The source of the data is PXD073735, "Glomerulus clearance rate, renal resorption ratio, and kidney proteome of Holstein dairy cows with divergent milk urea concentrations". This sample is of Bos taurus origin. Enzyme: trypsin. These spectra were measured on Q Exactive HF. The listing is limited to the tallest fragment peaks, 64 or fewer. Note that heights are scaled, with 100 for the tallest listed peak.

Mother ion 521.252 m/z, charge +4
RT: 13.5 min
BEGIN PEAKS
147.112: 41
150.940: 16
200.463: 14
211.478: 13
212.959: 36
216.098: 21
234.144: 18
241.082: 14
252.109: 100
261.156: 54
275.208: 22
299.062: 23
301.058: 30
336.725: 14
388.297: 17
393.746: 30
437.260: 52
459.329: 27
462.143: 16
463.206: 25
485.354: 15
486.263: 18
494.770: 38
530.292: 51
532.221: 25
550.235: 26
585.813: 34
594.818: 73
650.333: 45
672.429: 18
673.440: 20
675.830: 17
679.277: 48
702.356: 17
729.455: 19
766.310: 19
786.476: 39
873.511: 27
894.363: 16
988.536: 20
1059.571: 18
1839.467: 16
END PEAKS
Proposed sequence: NHPGGSESQEADSGGGGVALKK (99%)
PTMs: none; Cleavages seen: 16 of 21; Organism: Bos taurus; Observed mass: 2080.979 Da; Residues the ladder does not order: N1-H2, P3-G5, G16-V18
Fragment annotation: b(2) at 252.109, y(13)++ at 594.818, y(10)++ at 437.260, y(12)++ at 530.292, b(7) at 679.277, y(14)-NH3++ at 650.333, y(1) at 147.112, y(9) at 786.476, y(11)++ at 494.770, y(13)-H2O++ at 585.813, y(9)++ at 393.746, y(4) at 459.329, y(10) at 873.511, b(6) at 550.235, b(5) at 463.206, b(6)-H2O at 532.221, y(2) at 275.208, internal SQ at 216.098, y(11) at 988.536, y(8) at 729.455, b(8) at 766.310, y(12) at 1059.571, y(7) at 672.429, y(11)-NH3++ at 486.263, y(3) at 388.297, y(15)++ at 702.356, b(9) at 894.363, y(7)++ at 336.725